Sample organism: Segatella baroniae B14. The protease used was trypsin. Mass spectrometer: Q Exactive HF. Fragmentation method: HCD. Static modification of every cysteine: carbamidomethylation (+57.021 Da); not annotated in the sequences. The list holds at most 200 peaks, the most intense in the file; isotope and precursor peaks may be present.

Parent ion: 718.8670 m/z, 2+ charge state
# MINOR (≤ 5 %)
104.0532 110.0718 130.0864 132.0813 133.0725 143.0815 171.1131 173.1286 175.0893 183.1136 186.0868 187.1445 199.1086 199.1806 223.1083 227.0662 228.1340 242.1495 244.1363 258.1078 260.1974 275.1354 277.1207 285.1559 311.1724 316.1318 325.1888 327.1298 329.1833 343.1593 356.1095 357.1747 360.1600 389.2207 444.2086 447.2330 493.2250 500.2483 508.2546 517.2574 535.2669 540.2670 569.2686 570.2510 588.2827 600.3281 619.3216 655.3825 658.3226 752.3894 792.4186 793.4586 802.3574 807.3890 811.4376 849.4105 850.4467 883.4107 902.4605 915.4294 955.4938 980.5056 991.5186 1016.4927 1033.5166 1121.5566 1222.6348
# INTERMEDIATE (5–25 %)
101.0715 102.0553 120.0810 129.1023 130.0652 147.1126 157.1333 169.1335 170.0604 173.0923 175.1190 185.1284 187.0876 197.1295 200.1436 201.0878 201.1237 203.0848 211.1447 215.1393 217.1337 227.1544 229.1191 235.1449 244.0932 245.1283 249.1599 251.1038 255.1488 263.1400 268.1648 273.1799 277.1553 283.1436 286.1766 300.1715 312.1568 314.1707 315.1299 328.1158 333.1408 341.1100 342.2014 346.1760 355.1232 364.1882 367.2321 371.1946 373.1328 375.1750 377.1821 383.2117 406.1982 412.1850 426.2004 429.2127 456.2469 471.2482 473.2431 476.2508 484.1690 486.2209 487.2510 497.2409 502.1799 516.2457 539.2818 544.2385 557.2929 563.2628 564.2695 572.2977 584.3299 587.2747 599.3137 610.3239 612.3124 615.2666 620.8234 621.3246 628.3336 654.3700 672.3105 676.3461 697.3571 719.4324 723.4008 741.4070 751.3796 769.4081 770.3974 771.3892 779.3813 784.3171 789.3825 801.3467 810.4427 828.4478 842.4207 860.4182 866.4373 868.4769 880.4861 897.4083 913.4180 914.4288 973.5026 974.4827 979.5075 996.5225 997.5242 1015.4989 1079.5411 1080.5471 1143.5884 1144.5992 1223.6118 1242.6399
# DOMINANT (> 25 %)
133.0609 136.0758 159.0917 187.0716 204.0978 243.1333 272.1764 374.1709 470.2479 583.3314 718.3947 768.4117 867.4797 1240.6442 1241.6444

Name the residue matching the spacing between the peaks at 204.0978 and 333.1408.
The residue mass of glutamate (E) is 129.0426, which matches the gap of 129.0430.

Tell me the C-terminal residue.
Asparagine, symbol N.

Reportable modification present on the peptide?
No, none.

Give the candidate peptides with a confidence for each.
IATVGDAISYIEAN
Confidence: very high, 99%
Other contenders: none

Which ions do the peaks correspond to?
102.0553 (Imm-E), 133.0609 (y_1), 136.0758 (Imm-Y), 157.1333 (a_2), 185.1284 (b_2), 186.0868 (y_2-H2O), 187.0716 (y_2-NH3), 204.0978 (y_2), 244.0932 (internal GDA), 268.1648 (b_3-H2O), 286.1766 (b_3), 314.1707 (internal IEA), 315.1299 (y_3-H2O), 329.1833 (internal ATVG), 333.1408 (y_3), 343.1593 (internal VGDA), 346.1760 (internal ISY-H2O), 357.1747 (internal GDAI), 364.1882 (internal ISY), 367.2321 (b_4-H2O), 406.1982 (internal YIE), 539.2818 (b_6-H2O), 557.2929 (b_6), 610.3239 (b_7-H2O), 628.3336 (b_7), 723.4008 (b_8-H2O), 810.4427 (b_9-H2O), 828.4478 (b_9), 973.5026 (b_10-H2O), 991.5186 (b_10)

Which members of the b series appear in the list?
b2, b3, b6, b7, b9 and b10.

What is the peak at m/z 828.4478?
The peak at m/z 828.4478 comes from b_9, that is, the first 9 residues (IATVGDAIS), charge 1+.